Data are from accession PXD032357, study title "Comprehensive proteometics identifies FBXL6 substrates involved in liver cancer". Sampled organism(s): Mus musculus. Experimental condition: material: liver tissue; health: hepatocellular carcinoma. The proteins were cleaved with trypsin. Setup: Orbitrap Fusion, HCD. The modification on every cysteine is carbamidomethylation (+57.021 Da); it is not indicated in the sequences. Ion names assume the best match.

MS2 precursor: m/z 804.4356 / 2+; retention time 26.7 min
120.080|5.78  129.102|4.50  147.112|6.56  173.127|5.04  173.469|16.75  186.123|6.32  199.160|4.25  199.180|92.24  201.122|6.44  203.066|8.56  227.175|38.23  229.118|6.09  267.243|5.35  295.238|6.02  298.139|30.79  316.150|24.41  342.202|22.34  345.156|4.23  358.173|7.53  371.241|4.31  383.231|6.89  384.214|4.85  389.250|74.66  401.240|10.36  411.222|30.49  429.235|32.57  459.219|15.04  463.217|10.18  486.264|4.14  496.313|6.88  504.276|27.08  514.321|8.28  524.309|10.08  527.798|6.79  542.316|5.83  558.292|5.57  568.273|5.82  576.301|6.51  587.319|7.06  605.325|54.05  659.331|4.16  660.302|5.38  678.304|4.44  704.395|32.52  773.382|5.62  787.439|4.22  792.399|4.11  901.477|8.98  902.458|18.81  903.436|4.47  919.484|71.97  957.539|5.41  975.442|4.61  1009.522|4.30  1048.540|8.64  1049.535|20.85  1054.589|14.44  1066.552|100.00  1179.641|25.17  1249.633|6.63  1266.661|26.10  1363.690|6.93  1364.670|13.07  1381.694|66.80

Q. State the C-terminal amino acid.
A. Lysine, K.

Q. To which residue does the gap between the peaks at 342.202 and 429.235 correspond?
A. The interval measures 87.033 and matches serine (S), residue mass 87.032.

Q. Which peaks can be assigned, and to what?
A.
147.112 y1 +K
389.250 y2 +K(gg)
504.276 y3 +D
605.325 y4 +T
704.395 y5 +V
919.484 y7 +NT
1066.552 y8 +F
1179.641 y9 +L
1266.661 y10 +S
1381.694 y11 +D
227.175 b2 +II
342.202 b3 +D
429.235 b4 +S
542.316 b5 +L
129.102 y1-H2O
371.241 y2-H2O
486.264 y3-H2O
587.319 y4-H2O
787.439 y6-H2O
901.477 y7-H2O
902.458 y7-NH3
1048.540 y8-H2O
1049.535 y8-NH3
1249.633 y10-NH3
1363.690 y11-H2O
1364.670 y11-NH3
411.222 b4-H2O
524.309 b5-H2O
199.180 a2
401.240 a4
514.321 a5
173.127 internal-SL-CO
201.122 internal-SL
203.066 internal-DS
229.118 internal-ID
298.139 internal-IDS-H2O
316.150 internal-IDS
358.173 internal-DK(gg)
459.219 internal-TDK(gg)
463.217 internal-DSLF
120.080 imm(F)

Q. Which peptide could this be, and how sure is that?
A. IIDSLFNTVTDK(gg)K (99%)